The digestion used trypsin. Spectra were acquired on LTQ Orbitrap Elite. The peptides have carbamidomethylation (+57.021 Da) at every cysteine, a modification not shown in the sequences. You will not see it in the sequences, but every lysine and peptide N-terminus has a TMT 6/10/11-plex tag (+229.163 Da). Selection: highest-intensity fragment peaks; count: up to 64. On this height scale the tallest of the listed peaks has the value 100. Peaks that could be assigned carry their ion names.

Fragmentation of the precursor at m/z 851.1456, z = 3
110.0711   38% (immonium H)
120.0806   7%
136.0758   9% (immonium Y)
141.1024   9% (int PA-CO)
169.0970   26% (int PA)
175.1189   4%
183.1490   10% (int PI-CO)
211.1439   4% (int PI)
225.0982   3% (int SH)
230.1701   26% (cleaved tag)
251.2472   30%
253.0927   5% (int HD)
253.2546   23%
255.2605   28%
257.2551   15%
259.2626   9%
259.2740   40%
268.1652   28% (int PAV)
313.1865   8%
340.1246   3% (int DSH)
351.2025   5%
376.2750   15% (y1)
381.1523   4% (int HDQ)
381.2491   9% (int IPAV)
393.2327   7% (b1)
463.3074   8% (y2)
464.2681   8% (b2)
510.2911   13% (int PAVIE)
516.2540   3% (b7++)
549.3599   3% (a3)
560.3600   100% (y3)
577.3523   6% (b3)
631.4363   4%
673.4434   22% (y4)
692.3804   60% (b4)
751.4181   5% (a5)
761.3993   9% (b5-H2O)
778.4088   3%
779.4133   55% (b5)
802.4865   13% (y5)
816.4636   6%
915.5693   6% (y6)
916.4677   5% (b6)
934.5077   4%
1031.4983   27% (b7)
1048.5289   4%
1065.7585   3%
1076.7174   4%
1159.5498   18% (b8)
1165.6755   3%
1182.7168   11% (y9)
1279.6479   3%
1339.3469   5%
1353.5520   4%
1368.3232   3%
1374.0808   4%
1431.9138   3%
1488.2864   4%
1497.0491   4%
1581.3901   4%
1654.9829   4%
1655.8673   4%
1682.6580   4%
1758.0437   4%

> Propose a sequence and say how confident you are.
YAIDSHDQPIPAVIEIPSK
Assignment confidence: 99%
Not ruled out: nothing close

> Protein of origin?
V-type proton ATPase subunit F (MGAL_10B055162, A0A8B6EJ15), residues 79 to 97.

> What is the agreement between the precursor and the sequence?
Computed m/z 851.1439, giving +2.0 ppm error.